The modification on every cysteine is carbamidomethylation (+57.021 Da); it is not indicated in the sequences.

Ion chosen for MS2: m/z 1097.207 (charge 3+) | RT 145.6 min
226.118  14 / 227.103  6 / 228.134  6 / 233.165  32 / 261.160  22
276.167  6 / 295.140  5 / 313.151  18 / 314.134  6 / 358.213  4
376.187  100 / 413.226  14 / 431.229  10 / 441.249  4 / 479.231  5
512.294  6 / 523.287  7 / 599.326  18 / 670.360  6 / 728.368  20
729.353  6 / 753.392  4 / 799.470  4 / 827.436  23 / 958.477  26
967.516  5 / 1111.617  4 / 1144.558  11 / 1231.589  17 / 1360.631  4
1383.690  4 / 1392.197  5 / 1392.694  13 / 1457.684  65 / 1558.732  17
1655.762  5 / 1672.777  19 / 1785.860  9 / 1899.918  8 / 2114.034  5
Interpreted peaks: y(2) +TR = 276.167 | y(3) +H = 413.226 | y(4) +V = 512.294 | y(5) +S = 599.326 | y(6) +E = 728.368 | y(7) +V = 827.436 | y(8) +M = 958.477 | y(9) +W = 1144.558 | y(10) +S = 1231.589 | y(11) +E = 1360.631 | y(12) +P = 1457.684 | y(12)++ = 729.353 | y(13) +T = 1558.732 | y(14) +N = 1672.777 | y(15) +L = 1785.860 | y(16) +N = 1899.918 | y(18) +TL = 2114.034 | y(24)++ = 1392.197 | b(2) +FL = 261.160 | b(3) +D = 376.187 | y(14)-NH3 = 1655.762 | y(24)-NH3++ = 1383.690 | a(2) = 233.165 | internal-PQ = 226.118 | internal-PE = 227.103 | internal-LN = 228.134 | internal-PQS-H2O = 295.140 | internal-PQS = 313.151 | internal-PES = 314.134 | internal-PLF = 358.213 | internal-PQSPL = 523.287 | internal-PQSPLF = 670.360 | y(24)++ 13C = 1392.694
Suggested sequence: FLDMPQSPLFTLNLNTPESWMVESVHTR, 0.99
Modified residues: none; Elemental formula: C148H225N37O44S2; Explained intensity: 93%; Cleavages seen: 19 of 27; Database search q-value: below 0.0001; Protein match: UDP-glucose ceramide glucosyltransferase-like 1 (uggt1, A0A8C4EMN8); Taxon: Dicentrarchus labrax; Precursor neutral mass: 3288.599 Da; Order not shown by the fragments: F1-L2, P5-F10, T11-L12, T27-R28

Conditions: The biological source of the sample is Dicentrarchus labrax. Sample details: material: liver; time: 85 days of feeding. For digestion, trypsin was used. MS instrument: Q Exactive.